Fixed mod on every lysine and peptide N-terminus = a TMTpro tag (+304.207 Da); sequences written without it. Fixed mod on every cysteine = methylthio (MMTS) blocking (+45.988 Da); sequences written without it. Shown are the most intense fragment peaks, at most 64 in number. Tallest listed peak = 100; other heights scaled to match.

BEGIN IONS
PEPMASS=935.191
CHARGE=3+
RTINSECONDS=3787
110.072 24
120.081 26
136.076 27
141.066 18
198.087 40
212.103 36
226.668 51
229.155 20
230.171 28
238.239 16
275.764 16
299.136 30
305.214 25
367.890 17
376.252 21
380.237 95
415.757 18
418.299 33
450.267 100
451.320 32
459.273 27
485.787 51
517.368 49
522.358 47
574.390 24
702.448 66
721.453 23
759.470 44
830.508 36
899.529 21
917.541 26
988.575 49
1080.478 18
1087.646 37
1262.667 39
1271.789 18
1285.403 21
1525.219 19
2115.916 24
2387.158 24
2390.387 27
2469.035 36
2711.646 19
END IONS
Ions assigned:
451.320,y1
522.358,y2
721.453,y4
1262.667,y10
418.299,b1
517.368,b2
574.390,b3
702.448,b4
759.470,b5
830.508,b6
917.541,b7
988.575,b8
1087.646,b9
899.529,b7-H2O
299.136,internal-PNS
305.214,whole tag
Match: LVGQGASAVLLDLPNSGGEAQAK
Confidence: 99%
Modifications: only the fixed ones | Formula: C110[13C]14H209N29[15N]4O39 | Explained intensity: 41% | Bond coverage: 13 of 22 | Organism: Homo sapiens | Precursor neutral mass: 2802.551 Da | Order not fixed by the main ion series: L10-L13, P14-E19, A20-Q21

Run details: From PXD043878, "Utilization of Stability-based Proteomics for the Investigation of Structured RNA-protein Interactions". The sample was taken from Homo sapiens. Experimental condition: strain: LNCaP; material: nuclear lysate. Digested with trypsin. Instrument: Orbitrap Exploris 480, HCD.